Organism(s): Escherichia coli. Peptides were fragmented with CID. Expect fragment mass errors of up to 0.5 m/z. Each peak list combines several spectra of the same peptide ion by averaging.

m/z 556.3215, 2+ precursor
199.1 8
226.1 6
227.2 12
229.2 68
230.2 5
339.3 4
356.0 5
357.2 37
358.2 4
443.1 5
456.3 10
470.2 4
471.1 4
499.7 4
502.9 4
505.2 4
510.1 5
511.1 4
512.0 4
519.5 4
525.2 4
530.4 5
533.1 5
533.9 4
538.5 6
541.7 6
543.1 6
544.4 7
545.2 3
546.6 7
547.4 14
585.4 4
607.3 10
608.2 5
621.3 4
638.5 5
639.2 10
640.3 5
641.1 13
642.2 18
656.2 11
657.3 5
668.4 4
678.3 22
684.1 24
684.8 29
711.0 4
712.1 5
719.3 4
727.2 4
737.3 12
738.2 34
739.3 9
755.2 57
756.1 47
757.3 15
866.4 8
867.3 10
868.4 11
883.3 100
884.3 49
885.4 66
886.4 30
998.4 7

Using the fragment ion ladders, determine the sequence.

Precursor m/z 556.3215 at 2+ works out to 1110.628 Da neutral mass.

y series | from C-terminus | start H2O + H+ (19.018):
y2 229.2: +210.2 = a gap (could be L/I + P, in either order)
y3 357.2: +128.0 = K/Q
y4 456.3: +99.1 = V
y5 585.4: +129.1 = E
y6 642.2: +56.8 = G
y8 885.4: +243.2 = a gap (could be D + K/Q, or E + N, or G + W, or R + S, in either order)
y9 998.4: +113.0 = L/I
Intact peptide (MH+) less the final y ion: 113.2 = L/I

b ladder (N-terminus first), start = proton (1.007):
b2 227.2: +226.2 = a gap (could be E + P, or L/I + L/I, in either order)
b3 356.0: +128.8 = E
b4 470.2: +114.2 = N
b(n) 656.2: +186.0 = a gap (could be W, or A + D, or E + G, or S + V, in either order)
b(n) 755.2: +99.0 = V
b(n) 883.3: +128.1 = K/Q
The whole peptide (MH+ - H2O) lies 210.3 above the last b ion, matching a gap (could be L/I + P, in either order)

Sequence with mass gaps: LLENGEV(K/Q)<gap 210.2>. L is written for L/I.

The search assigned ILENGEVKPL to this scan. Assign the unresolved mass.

- PL: calculated 210.137, observed 210.2
Total: 1110.628 Da calculated, 1110.628 Da from the precursor.

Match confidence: firm, 99%
Labelled peaks:
| m/z | ion |
|---|---|
| 883.3 | b8 |
| 229.2 | y2 |
| 885.4 | y8 |
| 755.2 | b7 |
| 884.3 | b8 M+1 |
| 357.2 | y3 |
| 886.4 | y8 M+1 |
| 642.2 | y6 |
| 547.4 | prec-18(2+) |
| 227.2 | b2 |
| 737.3 | b7-18 |
| 868.4 | y8-17 |
| 656.2 | b6 |
| 456.3 | y4 |
| 867.3 | y8-18 |
| 639.2 | b6-17 |
| 866.4 | b8-17 |
| 199.1 | a2 |
| 998.4 | y9 |
| 657.3 | b6 M+1 |
| 356.0 | b3 |
| 640.3 | b6-17 M+1 |
| 510.1 | b5-17 |
| 499.7 | y9(2+) |
| 358.2 | y3 M+1 |
| 470.2 | b4 |
| 585.4 | y5 |